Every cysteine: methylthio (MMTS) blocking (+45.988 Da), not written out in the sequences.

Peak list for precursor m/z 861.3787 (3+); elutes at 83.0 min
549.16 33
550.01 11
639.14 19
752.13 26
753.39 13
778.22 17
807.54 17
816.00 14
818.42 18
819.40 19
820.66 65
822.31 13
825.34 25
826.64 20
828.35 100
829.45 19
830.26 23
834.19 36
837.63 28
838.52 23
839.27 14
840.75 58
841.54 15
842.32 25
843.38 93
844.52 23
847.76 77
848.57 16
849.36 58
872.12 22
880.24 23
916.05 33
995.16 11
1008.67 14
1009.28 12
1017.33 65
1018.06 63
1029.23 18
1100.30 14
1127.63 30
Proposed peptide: SLQGYPFNPCLSEANYLEM[Oxidation]ESK, probable
Modifications: oxidation on M19
Molecular formula: C112H168N26O38S3
Calculated mass: 2581.1175 Da
Mass error: -1.2 ppm
Share of listed intensity explained: 25%
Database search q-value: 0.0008
Precursor neutral mass: 2581.114 Da
Residues whose order the peaks leave open: S1-Q3, G4-Y5, P6-E13, E18-K22
Peak identities: 639.14 [y5], 752.13 [y6 +L], 1029.23 [y8 +NY], 1100.30 [y9 +A], 1017.33 [y17^2], 1127.63 [y19^2 +GY], 549.16 [b5], 834.19 [b15^2], 916.05 [b16^2 +Y], 825.34 [b15-H2O^2], 550.01 [b5 isotope]

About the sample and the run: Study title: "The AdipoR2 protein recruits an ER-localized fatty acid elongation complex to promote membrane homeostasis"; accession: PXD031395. Species listed for the study: Caenorhabditis elegans and Homo sapiens. Sample details: material: whole worms; genotype: HA::PAQR-2 (endogenous tag); extract: anti-HA immunoprecipitate; method: Orbitrap Fusion, CID ion trap. Digestion enzyme: trypsin. The data were collected using CID fragmentation. MS2 resolution: low (0.5 m/z tolerance).